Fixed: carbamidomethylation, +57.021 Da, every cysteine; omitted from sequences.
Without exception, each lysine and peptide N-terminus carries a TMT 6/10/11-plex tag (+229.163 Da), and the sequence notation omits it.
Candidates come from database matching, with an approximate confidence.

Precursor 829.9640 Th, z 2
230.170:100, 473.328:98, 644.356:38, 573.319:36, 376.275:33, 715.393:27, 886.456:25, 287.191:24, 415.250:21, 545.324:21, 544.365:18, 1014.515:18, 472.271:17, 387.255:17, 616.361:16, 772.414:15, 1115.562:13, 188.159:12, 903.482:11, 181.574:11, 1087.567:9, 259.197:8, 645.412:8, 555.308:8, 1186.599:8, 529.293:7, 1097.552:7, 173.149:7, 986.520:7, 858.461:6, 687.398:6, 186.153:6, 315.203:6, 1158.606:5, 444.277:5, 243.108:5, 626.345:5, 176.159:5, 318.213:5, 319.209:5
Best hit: GQGTAAGNQTAPK, 0.99
Elemental formula: C64[13C]8H121N19[15N]2O23; Precursor error: -1.1 ppm; Intensity explained: 89%; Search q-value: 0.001; Neutral mass: 1657.913 Da; Order taken from the database: none
Fragment matches: 230.170 -> intact tag | 473.328 -> y2 | 644.356 -> b5 | 573.319 -> b4 | 376.275 -> y1 | 715.393 -> b6 | 886.456 -> b8 | 287.191 -> b1 | 415.250 -> b2 | 545.324 -> a4 | 544.365 -> y3 | 1014.515 -> b9 | 472.271 -> b3 | 387.255 -> a2 | 616.361 -> a5 | 772.414 -> b7 | 1115.562 -> b10 | 1087.567 -> a10 | 259.197 -> a1 | 645.412 -> y4 | 555.308 -> b4-H2O | 1186.599 -> b11 | 1097.552 -> b10-H2O | 986.520 -> a9 | 858.461 -> a8 | 687.398 -> a6 | 1158.606 -> a11 | 444.277 -> a3 | 243.108 -> internal NQ | 626.345 -> b5-H2O

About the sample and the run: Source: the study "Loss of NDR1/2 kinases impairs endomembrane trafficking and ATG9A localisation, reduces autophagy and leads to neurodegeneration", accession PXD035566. This one is from Mus musculus. Hippocampus lysis, trypsin digestion, TMT 10-plex labelling, pooling, C18 cleanup, sequential TiO2/Fe-NTA phosphoenrichment (flow-through for total proteome), high-pH reversed-phase fractionation; DDA on Orbitrap Eclipse with HCD MS2 or SPS MS3. Recorded for this sample: strain: C57BL/6J background; material: hippocampus; time: postnatal day 20; extract: total proteome (phospho-enrichment flow-through), high-pH reversed-phase fraction; tmt mix: 5 control and 5 Ndr1/2 double knockout hippocampi; fraction: high-pH fraction 4. The proteins were cleaved with trypsin. How were the spectra acquired? On Orbitrap Eclipse, using HCD.